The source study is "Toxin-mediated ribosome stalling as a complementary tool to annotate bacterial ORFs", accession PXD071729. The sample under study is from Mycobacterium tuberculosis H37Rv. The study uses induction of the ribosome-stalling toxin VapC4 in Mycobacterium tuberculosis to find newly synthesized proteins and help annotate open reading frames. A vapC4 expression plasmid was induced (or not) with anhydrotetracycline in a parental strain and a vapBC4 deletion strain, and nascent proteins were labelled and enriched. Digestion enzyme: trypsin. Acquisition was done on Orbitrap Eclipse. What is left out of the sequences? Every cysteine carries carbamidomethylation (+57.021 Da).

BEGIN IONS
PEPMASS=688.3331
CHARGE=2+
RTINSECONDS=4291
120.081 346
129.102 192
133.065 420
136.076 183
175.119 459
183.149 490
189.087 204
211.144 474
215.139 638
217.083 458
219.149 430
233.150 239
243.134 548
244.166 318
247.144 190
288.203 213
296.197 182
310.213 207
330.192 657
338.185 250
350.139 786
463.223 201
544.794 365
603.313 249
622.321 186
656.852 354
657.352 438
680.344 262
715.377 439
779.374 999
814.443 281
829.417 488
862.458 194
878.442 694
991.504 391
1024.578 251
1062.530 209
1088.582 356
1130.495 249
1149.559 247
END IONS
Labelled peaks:
ion	m/z
y2	233.150
b2	243.134
b6	657.352
a2	215.139
Putative peptide: ELLETAQNDELT
Probability: 0.90
Chemical formula: C57H94N14O25; Precursor mass error: +0.1 ppm; Cleavages seen: 3 of 11